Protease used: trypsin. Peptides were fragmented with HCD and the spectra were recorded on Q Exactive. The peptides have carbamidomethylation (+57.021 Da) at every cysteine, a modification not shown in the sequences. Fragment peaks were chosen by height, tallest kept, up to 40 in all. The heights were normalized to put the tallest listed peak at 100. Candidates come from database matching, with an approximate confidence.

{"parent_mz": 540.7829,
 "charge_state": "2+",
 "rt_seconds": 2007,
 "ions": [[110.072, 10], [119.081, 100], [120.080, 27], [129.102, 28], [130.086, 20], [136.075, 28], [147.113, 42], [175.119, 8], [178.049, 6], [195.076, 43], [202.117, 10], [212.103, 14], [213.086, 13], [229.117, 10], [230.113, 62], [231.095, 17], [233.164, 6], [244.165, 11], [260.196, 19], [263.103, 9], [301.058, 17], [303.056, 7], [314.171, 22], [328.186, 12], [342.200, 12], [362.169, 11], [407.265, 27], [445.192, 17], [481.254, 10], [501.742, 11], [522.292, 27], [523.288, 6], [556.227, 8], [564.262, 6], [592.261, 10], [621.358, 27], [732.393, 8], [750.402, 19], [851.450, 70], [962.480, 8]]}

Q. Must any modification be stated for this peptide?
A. None.

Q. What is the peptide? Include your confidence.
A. TQTEVDFLK
Certainty: secure, 99%

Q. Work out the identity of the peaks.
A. 120.080 Imm-F | 129.102 y1-H2O | 130.086 y1-NH3 | 147.113 y1 | 202.117 a2 | 212.103 b2-H2O | 213.086 b2-NH3 | 229.117 internal EV | 230.113 b2 | 231.095 internal TE | 260.196 y2 | 263.103 internal DF | 362.169 internal VDF | 407.265 y3 | 445.192 internal TEVD | 481.254 y8-H2O++ | 522.292 y4 | 621.358 y5 | 732.393 y6-H2O | 750.402 y6 | 851.450 y7 | 962.480 y8-NH3